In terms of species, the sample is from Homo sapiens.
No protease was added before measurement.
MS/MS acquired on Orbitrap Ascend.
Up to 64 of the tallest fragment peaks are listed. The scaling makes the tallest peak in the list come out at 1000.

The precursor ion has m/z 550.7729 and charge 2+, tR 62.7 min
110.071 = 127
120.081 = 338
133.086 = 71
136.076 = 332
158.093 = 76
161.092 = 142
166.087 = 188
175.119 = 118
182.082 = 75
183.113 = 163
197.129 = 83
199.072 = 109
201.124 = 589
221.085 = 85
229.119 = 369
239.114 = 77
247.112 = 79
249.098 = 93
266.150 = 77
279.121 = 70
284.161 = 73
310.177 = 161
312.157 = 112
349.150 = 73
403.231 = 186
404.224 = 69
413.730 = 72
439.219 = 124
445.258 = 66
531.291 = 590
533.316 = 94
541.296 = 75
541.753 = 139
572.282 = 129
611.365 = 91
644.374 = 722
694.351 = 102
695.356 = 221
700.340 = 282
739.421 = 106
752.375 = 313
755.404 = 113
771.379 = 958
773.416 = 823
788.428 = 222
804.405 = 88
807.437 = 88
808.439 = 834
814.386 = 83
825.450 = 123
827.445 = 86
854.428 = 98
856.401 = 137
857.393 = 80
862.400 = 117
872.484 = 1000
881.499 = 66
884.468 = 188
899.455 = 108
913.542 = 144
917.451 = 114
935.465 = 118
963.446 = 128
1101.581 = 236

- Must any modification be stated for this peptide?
  Modifications to report: none.

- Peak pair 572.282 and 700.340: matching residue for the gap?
  The match is glutamine (Q): gap 128.058, residue mass 128.059.

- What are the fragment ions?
  immonium F 120.081; immonium Y 136.076; y_1 166.087; b_2-H2O 199.072; b_3-H2O 312.157; y_4 572.282; y_5 700.340; y_6 771.379; y_7 884.468; b_8-H2O 917.451; b_8 935.465

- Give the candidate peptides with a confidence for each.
  ESIAQRSYF (almost certain, 99%)
Likely co-fragmented peptide: EVVEIQIDR, 2+, precursor 550.80. Ions: y_1 175.119; b_2 229.119; y_3 403.231; y_4 531.291; y_5 644.374; y_6 773.416; y_7 872.484